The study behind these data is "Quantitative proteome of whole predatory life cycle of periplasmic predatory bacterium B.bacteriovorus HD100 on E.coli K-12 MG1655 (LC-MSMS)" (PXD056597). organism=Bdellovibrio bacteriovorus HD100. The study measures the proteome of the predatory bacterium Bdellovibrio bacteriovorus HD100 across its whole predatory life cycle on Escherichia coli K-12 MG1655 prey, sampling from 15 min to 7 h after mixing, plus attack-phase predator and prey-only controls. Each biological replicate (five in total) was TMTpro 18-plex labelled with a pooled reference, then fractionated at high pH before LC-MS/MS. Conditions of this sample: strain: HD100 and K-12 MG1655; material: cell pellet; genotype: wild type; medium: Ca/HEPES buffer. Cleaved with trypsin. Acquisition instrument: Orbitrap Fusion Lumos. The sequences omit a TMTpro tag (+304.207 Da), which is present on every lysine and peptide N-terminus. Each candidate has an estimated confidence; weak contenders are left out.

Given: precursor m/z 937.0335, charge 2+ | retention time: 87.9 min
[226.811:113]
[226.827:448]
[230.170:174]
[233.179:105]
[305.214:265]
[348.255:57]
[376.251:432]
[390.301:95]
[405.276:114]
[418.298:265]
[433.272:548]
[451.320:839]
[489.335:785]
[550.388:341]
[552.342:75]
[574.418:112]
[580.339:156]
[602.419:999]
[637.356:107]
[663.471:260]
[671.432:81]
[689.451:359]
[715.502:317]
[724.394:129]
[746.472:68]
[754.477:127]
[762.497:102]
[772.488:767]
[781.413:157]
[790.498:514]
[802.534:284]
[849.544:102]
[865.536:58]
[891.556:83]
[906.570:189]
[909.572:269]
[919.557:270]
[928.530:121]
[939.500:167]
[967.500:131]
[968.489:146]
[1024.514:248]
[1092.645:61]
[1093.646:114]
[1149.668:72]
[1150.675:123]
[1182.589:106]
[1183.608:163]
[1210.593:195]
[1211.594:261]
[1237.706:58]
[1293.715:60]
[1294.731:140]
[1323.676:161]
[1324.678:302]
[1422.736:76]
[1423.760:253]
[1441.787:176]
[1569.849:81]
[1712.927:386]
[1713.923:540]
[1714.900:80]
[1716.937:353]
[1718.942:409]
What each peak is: 451.320: y1 +K | 550.388: y2 +V | 663.471: y3 +L | 849.544: y4 +W | 906.570: y5 +G | 1092.645: y6 +W | 1149.668: y7 +G | 1293.715: y9 +GS | 433.272: b1 +Q | 580.339: b2 +F | 637.356: b3 +G | 724.394: b4 +S | 781.413: b5 +G | 967.500: b6 +W | 1024.514: b7 +G | 1210.593: b8 +W | 1323.676: b9 +L | 1422.736: b10 +V | 1423.760: y10-17 | 405.276: a1 | 552.342: a2 | 939.500: a6 | 928.530: p-17(2+) | 305.214: tag ion | 1211.594: b8+i
Peptide candidates:
1. QFGSGWGWLVK, 0.99
Modifications: only the fixed ones; Formula: C78[13C]14H135N17[15N]4O20; Error: -1.0 ppm; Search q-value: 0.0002; From protein: Superoxide dismutase (B9G79_07175, A0A1Z3N7C8); Protein's organism: Bdellovibrio bacteriovorus